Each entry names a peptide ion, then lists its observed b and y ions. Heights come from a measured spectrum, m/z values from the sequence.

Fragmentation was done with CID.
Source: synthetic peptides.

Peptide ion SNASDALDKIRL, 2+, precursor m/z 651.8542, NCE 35
BEGIN PEAKS
202.082:0.09 [b2]
273.119:0.08 [b3]
288.203:0.16 [y2]
360.151:0.02 [b4]
379.250:0.02 [y6(2+)]
401.287:0.20 [y3]
414.769:0.08 [y7(2+)]
472.282:0.10 [y8(2+)]
475.178:0.09 [b5]
508.256:0.04 [b10(2+)]
515.798:0.32 [y9(2+)]
529.382:0.85 [y4]
546.215:0.11 [b6]
551.317:0.57 [y10(2+)]
586.307:1.00 [b11(2+)]
608.338:0.26 [y11(2+)]
644.409:0.34 [y5]
659.299:0.04 [b7]
757.493:0.55 [y6]
774.326:0.18 [b8]
828.530:0.49 [y7]
902.421:0.04 [b9]
943.557:0.31 [y8]
1015.505:0.17 [b10]
1030.589:0.30 [y9]
1101.626:0.16 [y10]
1171.607:0.02 [b11]
END PEAKS

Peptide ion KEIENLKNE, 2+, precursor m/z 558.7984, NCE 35
BEGIN PEAKS
258.145:0.21 [b2]
262.103:0.21 [y2]
309.166:0.14 [y5(2+)]
371.229:0.43 [b3]
428.250:0.50 [b7(2+)]
430.230:0.21 [y7(2+)]
485.272:1.00 [b8(2+)]
494.751:0.64 [y8(2+)]
500.271:0.39 [b4]
503.282:0.18 [y4]
614.314:0.21 [b5]
617.325:0.54 [y5]
727.398:0.11 [b6]
746.368:0.86 [y6]
855.493:0.64 [b7]
859.452:0.46 [y7]
988.495:0.89 [y8]
END PEAKS

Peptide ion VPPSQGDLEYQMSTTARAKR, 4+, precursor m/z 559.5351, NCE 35
BEGIN PEAKS
197.128:0.02 [b2]
383.877:0.01 [y10(3+)]
402.246:0.02 [y7(2+)]
438.231:0.13 [y11(3+)]
445.762:0.09 [y8(2+)]
509.272:0.02 [b5]
511.282:0.17 [y9(2+)]
518.940:0.02 [y13(3+)]
530.352:0.02 [y4]
575.311:0.13 [y10(2+)]
576.290:0.10 [y15(3+)]
647.986:0.02 [y17(3+)]
656.843:0.23 [y11(2+)]
680.337:1.00 [y18(3+)]
712.688:0.04 [y19(3+)]
721.364:0.06 [y12(2+)]
794.404:0.04 [b8]
923.447:0.10 [b9]
END PEAKS

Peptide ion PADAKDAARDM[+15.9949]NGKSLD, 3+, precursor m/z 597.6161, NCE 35
BEGIN PEAKS
247.129:0.05 [y2]
284.124:0.29 [b3]
334.161:0.03 [y3]
355.161:0.18 [b4]
390.681:0.03 [y7(2+)]
448.195:0.11 [y8(2+)]
448.733:0.05 [b9(2+)]
462.256:0.08 [y4]
483.256:0.24 [b5]
506.246:0.18 [b10(2+)]
519.277:0.08 [y5]
526.245:0.21 [y9(2+)]
561.764:0.11 [y10(2+)]
579.764:0.53 [b11(2+)]
633.320:0.05 [y6]
636.786:0.13 [b12(2+)]
654.796:0.34 [y12(2+)]
665.296:0.29 [b13(2+)]
669.320:0.05 [b7]
718.844:0.45 [y13(2+)]
729.344:1.00 [b14(2+)]
740.357:0.08 [b8]
754.362:0.92 [y14(2+)]
772.860:0.29 [b15(2+)]
780.356:0.37 [y7]
811.876:0.97 [y15(2+)]
829.402:0.08 [b16(2+)]
847.394:0.42 [y16(2+)]
895.383:0.05 [y8]
896.458:0.05 [b9]
1011.485:0.03 [b10]
END PEAKS

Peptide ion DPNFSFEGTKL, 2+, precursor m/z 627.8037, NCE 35
BEGIN PEAKS
213.087:0.05 [b2]
260.197:0.15 [y2]
327.130:0.10 [b3]
361.245:0.03 [y3]
418.266:0.18 [y4]
464.742:0.01 [y8(2+)]
474.198:0.33 [b4]
521.764:0.12 [y9(2+)]
547.309:0.15 [y5]
561.230:0.18 [b5]
562.256:0.15 [b10(2+)]
570.290:0.41 [y10(2+)]
694.377:0.22 [y6]
708.299:0.07 [b6]
781.409:1.00 [y7]
837.341:0.17 [b7]
894.363:0.04 [b8]
928.477:0.32 [y8]
995.411:0.37 [b9]
1042.520:0.14 [y9]
1123.505:0.07 [b10]
END PEAKS

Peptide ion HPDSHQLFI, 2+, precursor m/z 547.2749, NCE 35
BEGIN PEAKS
219.093:0.02 [b4(2+)]
235.119:0.06 [b2]
279.170:0.13 [y2]
287.622:0.02 [b5(2+)]
329.190:0.06 [y5(2+)]
350.146:0.02 [b3]
351.651:0.15 [b6(2+)]
372.706:0.04 [y6(2+)]
392.254:0.03 [y3]
408.193:0.44 [b7(2+)]
430.219:0.03 [y7(2+)]
437.178:0.03 [b4]
478.745:0.11 [y8(2+)]
481.728:1.00 [b8(2+)]
520.313:0.30 [y4]
574.237:0.04 [b5]
702.295:0.04 [b6]
744.404:0.03 [y6]
815.379:0.13 [b7]
859.431:0.04 [y7]
956.484:0.03 [y8]
962.448:0.02 [b8]
END PEAKS

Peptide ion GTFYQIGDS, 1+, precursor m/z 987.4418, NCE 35
BEGIN PEAKS
306.145:0.01 [b3]
391.182:0.04 [y4]
469.208:0.08 [b4]
519.241:0.17 [y5]
597.267:0.29 [b5]
682.304:0.28 [y6]
710.351:1.00 [b6]
767.372:0.23 [b7]
829.373:0.08 [y7]
882.399:0.80 [b8]
END PEAKS

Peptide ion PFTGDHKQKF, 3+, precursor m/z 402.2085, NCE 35
BEGIN PEAKS
147.594:0.08 [y2(2+)]
275.671:0.08 [y4(2+)]
344.200:1.00 [y5(2+)]
392.193:0.15 [b7(2+)]
480.749:0.38 [y8(2+)]
518.225:0.38 [b5]
520.270:0.23 [b9(2+)]
554.283:0.31 [y9(2+)]
655.283:0.23 [b6]
END PEAKS

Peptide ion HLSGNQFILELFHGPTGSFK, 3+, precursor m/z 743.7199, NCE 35
BEGIN PEAKS
251.150:0.08 [b2]
381.213:0.02 [y3]
415.711:0.04 [y8(2+)]
489.246:0.03 [y9(2+)]
505.775:0.02 [b9(2+)]
545.788:0.02 [y10(2+)]
570.296:0.05 [b10(2+)]
610.309:0.02 [y11(2+)]
626.838:0.02 [b11(2+)]
636.335:0.05 [y6]
637.305:0.05 [b6]
666.851:0.05 [y12(2+)]
693.357:0.20 [y7]
700.372:0.03 [b12(2+)]
723.393:0.04 [y13(2+)]
768.902:0.05 [b13(2+)]
784.374:0.03 [b7]
797.412:0.04 [b14(2+)]
830.416:0.12 [y8]
860.956:0.01 [y15(2+)]
897.458:0.05 [b8]
917.978:0.02 [y16(2+)]
924.973:0.02 [b17(2+)]
946.489:0.16 [y17(2+)]
968.489:0.03 [b18(2+)]
977.484:0.12 [y9]
990.005:1.00 [y18(2+)]
1010.542:0.02 [b9]
1042.023:0.02 [b19(2+)]
1046.547:0.21 [y19(2+)]
1090.568:0.04 [y10]
1139.584:0.05 [b10]
1219.611:0.02 [y11]
1252.668:0.03 [b11]
1332.695:0.03 [y12]
1399.737:0.04 [b12]
1445.779:0.01 [y13]
END PEAKS

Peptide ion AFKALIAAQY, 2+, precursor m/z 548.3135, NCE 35
BEGIN PEAKS
182.081:0.14 [y1]
219.113:0.03 [b2]
310.140:0.24 [y2]
347.208:0.05 [b3]
381.177:0.18 [y3]
393.747:0.09 [b8(2+)]
418.245:0.05 [b4]
439.261:0.01 [y8(2+)]
452.214:0.60 [y4]
457.777:0.34 [b9(2+)]
512.795:0.01 [y9(2+)]
531.329:0.38 [b5]
565.298:0.28 [y5]
644.413:1.00 [b6]
678.382:0.04 [y6]
715.450:0.34 [b7]
749.419:0.13 [y7]
786.487:0.35 [b8]
877.514:0.08 [y8]
914.546:0.38 [b9]
END PEAKS

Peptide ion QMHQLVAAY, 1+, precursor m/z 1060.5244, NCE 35
BEGIN PEAKS
397.165:0.04 [b3]
525.224:0.03 [b4]
638.308:0.12 [b5]
664.366:0.03 [y6]
737.376:0.40 [b6]
801.425:0.16 [y7]
808.413:0.42 [b7]
879.451:1.00 [b8]
END PEAKS

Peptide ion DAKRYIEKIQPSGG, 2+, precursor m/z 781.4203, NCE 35
BEGIN PEAKS
317.146:0.31 [y4]
445.204:0.12 [y5]
464.759:0.03 [y9(2+)]
471.267:0.06 [b4]
546.290:0.06 [y10(2+)]
558.288:0.12 [y6]
559.322:0.09 [b9(2+)]
623.351:0.47 [b10(2+)]
624.341:0.06 [y11(2+)]
634.331:0.06 [b5]
671.878:0.19 [b11(2+)]
686.383:0.28 [y7]
688.388:0.59 [y12(2+)]
715.394:0.19 [b12(2+)]
723.907:0.78 [y13(2+)]
743.904:0.28 [b13(2+)]
747.415:0.16 [b6]
815.426:0.06 [y8]
876.457:0.28 [b7]
1004.552:0.16 [b8]
1091.573:0.06 [y10]
1117.636:0.56 [b9]
1245.695:1.00 [b10]
1247.674:0.06 [y11]
END PEAKS

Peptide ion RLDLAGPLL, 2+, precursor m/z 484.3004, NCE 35
BEGIN PEAKS
245.186:0.01 [y2]
342.239:0.15 [y3]
362.211:0.52 [b7(2+)]
385.219:0.02 [b3]
399.260:0.28 [y4]
418.753:1.00 [b8(2+)]
470.297:0.09 [y5]
498.303:0.07 [b4]
569.341:0.33 [b5]
583.381:0.01 [y6]
626.362:0.32 [b6]
723.415:0.02 [b7]
836.499:0.45 [b8]
END PEAKS